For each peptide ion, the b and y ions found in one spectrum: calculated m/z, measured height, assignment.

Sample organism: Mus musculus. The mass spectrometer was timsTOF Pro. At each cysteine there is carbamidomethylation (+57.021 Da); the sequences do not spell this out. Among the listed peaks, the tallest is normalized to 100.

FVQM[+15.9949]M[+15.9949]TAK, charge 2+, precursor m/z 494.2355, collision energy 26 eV
669.273,"100" b5
741.327,"100" y6
466.233,"96" y4
522.238,"91" b4
613.268,"86" y5
840.395,"44" y7
319.198,"43" y3
375.203,"43" b3
841.358,"33" b7

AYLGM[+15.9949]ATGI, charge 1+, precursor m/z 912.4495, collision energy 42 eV
781.355,"100" b8
623.286,"96" b6
552.249,"73" b5
348.192,"68" b3
724.333,"65" b7
508.244,"61" y5
678.349,"27" y7
565.265,"25" y6
841.412,"24" y8

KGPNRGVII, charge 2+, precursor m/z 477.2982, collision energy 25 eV
825.494,"100" y8
768.473,"46" y7
709.410,"42" b7
671.420,"31" y6
610.342,"29" b6
553.320,"23" b5
822.494,"20" b8
557.377,"15" y5

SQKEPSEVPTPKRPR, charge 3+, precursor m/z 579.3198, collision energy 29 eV
632.362,"100" y11^2
475.798,"89" y8^2
760.931,"76" y13^2
786.363,"74" b7
473.235,"69" b4
696.883,"67" y12^2
426.264,"66" y7^2
344.193,"57" b3
754.468,"51" y6
583.836,"50" y10^2
851.521,"46" y7
653.421,"45" y5

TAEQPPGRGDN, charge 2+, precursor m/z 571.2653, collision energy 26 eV
615.284,"100" y6
712.337,"94" y7
624.299,"60" b6
302.135,"54" b3
527.246,"52" b5
840.396,"52" y8
430.193,"46" b4
837.421,"44" b8
518.232,"43" y5
969.438,"37" y9

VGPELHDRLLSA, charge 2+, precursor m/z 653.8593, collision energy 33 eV
674.383,"100" y6
811.442,"81" y7
748.362,"77" b7
924.526,"49" y8
496.277,"41" b5
1017.548,"41" b9
383.193,"38" b4
1053.569,"38" y9
559.356,"23" y5
633.336,"10" b6
904.464,"8" b8

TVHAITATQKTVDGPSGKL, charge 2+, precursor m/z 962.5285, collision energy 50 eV
338.182,"100" b3
558.325,"86" y6
409.219,"78" b4
772.420,"76" y8
522.303,"53" b5
923.495,"49" b9
795.436,"42" b8
623.351,"42" b6
673.352,"39" y7
501.303,"37" y5
694.388,"26" b7
1001.563,"20" y10
873.468,"18" y9